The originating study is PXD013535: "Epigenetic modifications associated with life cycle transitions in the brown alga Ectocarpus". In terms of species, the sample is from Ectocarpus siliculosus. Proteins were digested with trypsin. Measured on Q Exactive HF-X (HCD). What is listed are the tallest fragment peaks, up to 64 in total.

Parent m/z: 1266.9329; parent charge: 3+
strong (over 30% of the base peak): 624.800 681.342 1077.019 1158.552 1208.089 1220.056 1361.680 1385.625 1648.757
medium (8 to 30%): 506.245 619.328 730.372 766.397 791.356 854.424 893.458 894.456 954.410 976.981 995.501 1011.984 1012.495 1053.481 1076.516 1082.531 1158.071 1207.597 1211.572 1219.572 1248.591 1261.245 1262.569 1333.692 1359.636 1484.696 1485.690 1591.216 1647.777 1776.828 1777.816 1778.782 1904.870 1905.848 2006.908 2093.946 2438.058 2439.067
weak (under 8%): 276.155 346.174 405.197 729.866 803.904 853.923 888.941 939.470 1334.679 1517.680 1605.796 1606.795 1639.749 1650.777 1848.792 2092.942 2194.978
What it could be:
  VPTSHTRNPEEIPFTSTGAEYVC[Propionamide]ESTGAFLTEEK: 90%
Molecular formula: C165H252N42O59S | From protein: Glyceraldehyde-3-phosphate dehydrogenase (GAP, D7FSU9) | Residues the ladder does not order: V1-N8, P9-E11, S16-T17, G18-A19, G27-A28, E33-K34
Peaks accounted for:
* 276.155 = y2
* 346.174 = int(PFT)
* 405.197 = y3
* 506.245 = y4
* 619.328 = y5
* 624.800 = b11++
* 681.342 = b12++
* 729.866 = b13++
* 730.372 = b13++ M+1
* 766.397 = y6
* 853.923 = b15++
* 854.424 = b15++ M+1
* 888.941 = b16-NH3++
* 893.458 = b8
* 894.456 = y8
* 939.470 = b17-NH3++
* 995.501 = y9
* 1011.984 = b19++
* 1076.516 = b20++
* 1077.019 = b20++ M+1
* 1082.531 = y10
* 1207.597 = b22++
* 1208.089 = b22++ M+1
* 1211.572 = y11
* 1219.572 = y22++
* 1248.591 = b11
* 1261.245 = precursor-NH3+++
* 1333.692 = a12
* 1361.680 = b12
* 1385.625 = y12
* 1484.696 = y13
* 1485.690 = y13 M+1
* 1605.796 = b14
* 1606.795 = b14 M+1
* 1647.777 = y14
* 1776.828 = y15
* 1904.870 = y17
* 2092.942 = y19
* 2093.946 = y19 M+1